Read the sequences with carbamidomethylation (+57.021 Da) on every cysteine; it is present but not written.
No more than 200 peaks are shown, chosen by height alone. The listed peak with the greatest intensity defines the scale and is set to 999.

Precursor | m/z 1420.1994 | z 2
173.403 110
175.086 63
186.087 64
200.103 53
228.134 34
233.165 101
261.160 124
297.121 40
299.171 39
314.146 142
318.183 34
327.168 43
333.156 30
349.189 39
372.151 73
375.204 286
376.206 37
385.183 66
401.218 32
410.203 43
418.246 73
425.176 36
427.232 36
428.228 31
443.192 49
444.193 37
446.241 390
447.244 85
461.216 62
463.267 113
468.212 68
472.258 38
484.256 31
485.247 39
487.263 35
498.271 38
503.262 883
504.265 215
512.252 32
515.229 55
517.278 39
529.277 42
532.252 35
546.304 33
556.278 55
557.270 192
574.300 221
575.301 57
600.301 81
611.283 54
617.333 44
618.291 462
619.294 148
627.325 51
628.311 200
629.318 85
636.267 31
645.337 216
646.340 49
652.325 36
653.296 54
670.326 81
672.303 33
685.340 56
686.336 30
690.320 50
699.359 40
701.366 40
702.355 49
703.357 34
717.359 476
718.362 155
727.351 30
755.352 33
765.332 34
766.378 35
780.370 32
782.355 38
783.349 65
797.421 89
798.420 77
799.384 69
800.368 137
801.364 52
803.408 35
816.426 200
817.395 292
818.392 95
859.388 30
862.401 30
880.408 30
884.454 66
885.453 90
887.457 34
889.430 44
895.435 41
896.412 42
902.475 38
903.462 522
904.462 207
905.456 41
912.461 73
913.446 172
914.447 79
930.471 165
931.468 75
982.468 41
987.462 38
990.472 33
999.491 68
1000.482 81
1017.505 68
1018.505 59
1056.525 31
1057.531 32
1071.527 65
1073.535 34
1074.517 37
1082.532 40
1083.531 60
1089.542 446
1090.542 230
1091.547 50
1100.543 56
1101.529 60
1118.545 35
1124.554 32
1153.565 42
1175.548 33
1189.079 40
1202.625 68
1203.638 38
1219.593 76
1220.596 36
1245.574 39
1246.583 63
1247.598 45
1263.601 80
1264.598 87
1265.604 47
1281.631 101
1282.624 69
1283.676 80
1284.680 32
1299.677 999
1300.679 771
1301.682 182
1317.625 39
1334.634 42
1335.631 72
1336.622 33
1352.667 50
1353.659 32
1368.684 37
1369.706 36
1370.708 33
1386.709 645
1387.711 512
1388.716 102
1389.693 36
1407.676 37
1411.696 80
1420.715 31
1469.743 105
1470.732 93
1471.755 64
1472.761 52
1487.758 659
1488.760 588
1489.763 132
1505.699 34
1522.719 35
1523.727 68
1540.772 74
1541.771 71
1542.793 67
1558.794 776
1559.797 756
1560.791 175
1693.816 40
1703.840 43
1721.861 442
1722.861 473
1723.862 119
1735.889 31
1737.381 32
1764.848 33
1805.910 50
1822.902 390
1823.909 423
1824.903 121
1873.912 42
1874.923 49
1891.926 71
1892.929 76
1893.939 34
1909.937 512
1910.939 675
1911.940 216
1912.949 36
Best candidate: FLNAQAGDLSTYATSPIWSVVDGPW[Oxidation]K
Assignment confidence: 70%
Other possibilities: none
Neutral mass: 2838.384 Da
Matched peaks:
mz,ion
186.087,internal-NA
200.103,internal-AQ
228.134,internal-LN
233.165,a2
261.160,b2
299.171,internal-LNA
314.146,internal-NAQ
349.189,y2
372.151,internal-QAGD
375.204,b3
376.206,b3 13C
385.183,internal-NAQA
418.246,a4
427.232,internal-LNAQ
428.228,b4-H2O
446.241,b4
447.244,b4 13C
472.258,internal-WSVV
484.256,internal-SPIW
503.262,y4
504.265,y4 13C
546.304,a5
557.270,b5-NH3
574.300,b5
575.301,b5 13C
618.291,y5
619.294,y5 13C
627.325,b6-H2O
628.311,b6-NH3
629.318,b6-NH3 13C
645.337,b6
646.340,b6 13C
702.355,b7
703.357,b7 13C
717.359,y6
718.362,y6 13C
799.384,b8-H2O
816.426,y7
885.453,y8-H2O
902.475,a9
903.462,y8
904.462,y8 13C
912.461,b9-H2O
913.446,b9-NH3
914.447,b9-NH3 13C
930.471,b9
931.468,b9 13C
999.491,b10-H2O
1000.482,b10-NH3
1017.505,b10
1018.505,b10 13C
1071.527,y9-H2O
1089.542,y9
1090.542,y9 13C
1091.547,y9 13C2
1100.543,b11-H2O
1101.529,b11-NH3
1118.545,b11
1124.554,y21-H2O^2
1189.079,y22-NH3^2
1202.625,y10
1203.638,y10 13C
1263.601,b12-H2O
1264.598,b12-NH3
1265.604,b12-NH3 13C
1299.677,y11
1300.679,y11 13C
1301.682,y11 13C2
1334.634,b13-H2O
1335.631,b13-NH3
1386.709,y12
1387.711,y12 13C
1388.716,y12 13C2
1411.696,precursor-NH3^2
1469.743,y13-H2O
1487.758,y13
1488.760,y13 13C
1489.763,y13 13C2
1522.719,b15-H2O
1540.772,y14-H2O
1541.771,y14-H2O 13C
1558.794,y14
1559.797,y14 13C
1560.791,y14 13C2
1703.840,y15-H2O
1721.861,y15
1722.861,y15 13C
1723.862,y15 13C2
1822.902,y16
1823.909,y16 13C
1824.903,y16 13C2
1891.926,y17-H2O
1892.929,y17-H2O 13C
1893.939,y17-H2O 13C2
1909.937,y17
1910.939,y17 13C
1911.940,y17 13C2
1912.949,y17 13C3

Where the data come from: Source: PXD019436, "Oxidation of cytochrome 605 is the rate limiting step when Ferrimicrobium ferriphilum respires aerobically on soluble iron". Organism of origin: Ferrimicrobium acidiphilum DSM 19497. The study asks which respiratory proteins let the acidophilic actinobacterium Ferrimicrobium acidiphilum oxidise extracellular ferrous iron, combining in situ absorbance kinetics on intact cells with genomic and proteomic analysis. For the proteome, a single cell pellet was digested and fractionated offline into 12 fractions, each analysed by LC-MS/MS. Sample details: strain: DSM 19497; material: cells. Cleaved with trypsin. Peptides were fragmented with HCD and the spectra were recorded on Orbitrap Fusion.